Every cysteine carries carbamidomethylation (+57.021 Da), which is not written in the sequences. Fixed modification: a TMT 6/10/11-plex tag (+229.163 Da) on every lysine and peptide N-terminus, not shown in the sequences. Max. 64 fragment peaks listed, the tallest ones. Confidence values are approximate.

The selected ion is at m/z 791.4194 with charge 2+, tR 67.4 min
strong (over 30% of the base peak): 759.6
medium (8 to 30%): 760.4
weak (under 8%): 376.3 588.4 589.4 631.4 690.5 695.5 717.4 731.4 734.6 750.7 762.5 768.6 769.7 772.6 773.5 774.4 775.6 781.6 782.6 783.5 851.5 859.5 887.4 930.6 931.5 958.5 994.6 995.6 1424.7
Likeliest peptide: GWDEGIATM[Oxidation]K
Conf.: highly likely, 90%
Mods: oxidation on M9 | Formula: C64[13C]8H114N14[15N]2O21S | Calculated mass: 1580.8274 Da | Error: -2.0 ppm | Source protein: Peptidyl-prolyl cis-trans isomerase (Synpcc7942_2354, Q31KN5) | Neutral mass: 1580.824 Da | Order not fixed by the main ion series: G1-D3, G5-I6, A7-M9
Ions assigned: 588.4 = b3 | 782.6 = p-H2O²⁺ | 994.6 = y7 | 930.6 = a7 | 887.4 = b6 | 717.4 = b4 | 589.4 = b3 13C | 995.6 = y7 13C | 376.3 = y1 | 695.5 = y4

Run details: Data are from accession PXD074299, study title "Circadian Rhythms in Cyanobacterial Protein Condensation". The sample analysed here came from Synechococcus elongatus PCC 7942 = FACHB-805. Proteolytic enzyme: trypsin. Setup: Orbitrap Fusion Lumos, CID. Fragments were measured at unit resolution, so match them within 0.5 m/z.